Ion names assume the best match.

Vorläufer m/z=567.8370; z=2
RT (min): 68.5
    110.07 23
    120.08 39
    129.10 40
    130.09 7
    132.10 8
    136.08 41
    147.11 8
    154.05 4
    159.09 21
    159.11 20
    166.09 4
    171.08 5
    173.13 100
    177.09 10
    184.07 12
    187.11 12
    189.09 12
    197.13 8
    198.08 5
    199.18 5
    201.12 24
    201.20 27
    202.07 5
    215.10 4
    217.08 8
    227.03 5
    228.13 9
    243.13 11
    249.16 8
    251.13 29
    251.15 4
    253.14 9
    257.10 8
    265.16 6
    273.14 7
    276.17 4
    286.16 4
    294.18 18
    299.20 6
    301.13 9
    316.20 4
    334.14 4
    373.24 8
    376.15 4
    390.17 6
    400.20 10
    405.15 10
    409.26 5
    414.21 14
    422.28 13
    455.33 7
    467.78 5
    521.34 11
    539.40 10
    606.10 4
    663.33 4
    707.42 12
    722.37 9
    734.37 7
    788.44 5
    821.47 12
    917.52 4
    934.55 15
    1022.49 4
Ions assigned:
* 147.11 = y1
* 294.18 = y2
* 422.28 = y3
* 521.34 = y4
* 707.42 = y5
* 821.47 = y6
* 934.55 = y7
* 467.78 = y7++
* 201.12 = b2
* 129.10 = y1-H2O
* 130.09 = y1-NH3
* 276.17 = y2-H2O
* 917.52 = y7-NH3
* 173.13 = a2
* 400.20 = int. NWV
* 414.21 = int. LNW
* 120.08 = imm. F
* 159.09 = imm. W
Peptide: SILNWVKFK [99%]
Mods: none
Monoisotopic mass: 1133.6597 Da
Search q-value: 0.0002
Measured neutral mass: 1133.659 Da

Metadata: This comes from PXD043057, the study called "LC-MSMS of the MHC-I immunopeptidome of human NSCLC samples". organism=Homo sapiens. Conditions of this sample: material: lung tumor tissue; clinical group: non-small cell lung carcinoma; extract: MHC class I immunoprecipitation (W6/32), eluted peptides. The peptides under study were measured in the absence of a protease digestion step. The mass spectrometer used for acquisition was orbitrap.